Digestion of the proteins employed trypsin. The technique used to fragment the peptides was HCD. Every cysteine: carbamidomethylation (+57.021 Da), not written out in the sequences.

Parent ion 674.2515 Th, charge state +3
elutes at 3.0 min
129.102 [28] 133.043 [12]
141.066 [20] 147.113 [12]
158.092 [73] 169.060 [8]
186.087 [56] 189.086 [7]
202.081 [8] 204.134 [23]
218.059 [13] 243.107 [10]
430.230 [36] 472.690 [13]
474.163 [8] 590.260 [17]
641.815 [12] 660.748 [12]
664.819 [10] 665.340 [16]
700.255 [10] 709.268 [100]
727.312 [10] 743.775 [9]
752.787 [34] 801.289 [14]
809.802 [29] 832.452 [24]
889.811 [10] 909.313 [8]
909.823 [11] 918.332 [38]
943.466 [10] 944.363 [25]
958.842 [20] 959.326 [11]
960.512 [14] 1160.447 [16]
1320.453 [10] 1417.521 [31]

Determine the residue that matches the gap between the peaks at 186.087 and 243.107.
Gap: 57.020 | Match: glycine (G) | Residue mass: 57.021

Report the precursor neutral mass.
Applying (m/z − 1.00728) × 3 yields 2019.733 Da.

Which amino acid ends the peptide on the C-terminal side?
Lysine, K.

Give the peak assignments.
[(129.102, "y1-18"), (133.043, "imm(C(cam))"), (147.113, "y1"), (158.092, "a2"), (169.060, "b2-17"), (186.087, "b2"), (202.081, "int NS"), (204.134, "y2"), (218.059, "int GC"), (243.107, "b3"), (430.230, "y4"), (472.690, "y8^2"), (474.163, "int PCTD"), (590.260, "y5"), (660.748, "y11^2"), (700.255, "y12-18^2"), (709.268, "y12^2"), (727.312, "y6"), (743.775, "y13-18^2"), (752.787, "y13^2"), (801.289, "y14-17^2"), (809.802, "y14^2"), (889.811, "y15^2"), (909.313, "b16^2"), (909.823, "y16-17^2"), (918.332, "y16^2"), (944.363, "y8"), (1160.447, "y10"), (1320.453, "y11"), (1417.521, "y12")]

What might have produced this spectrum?
NAGCNSPCTDGCHCPEGK, probability 0.99

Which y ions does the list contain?
y1, y2, y4, y5, y6, y8, y10, y11, y12, y13, y14, y15 and y16.

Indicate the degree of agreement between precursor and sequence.
We calculate m/z 674.2503, so the error is +1.7 ppm.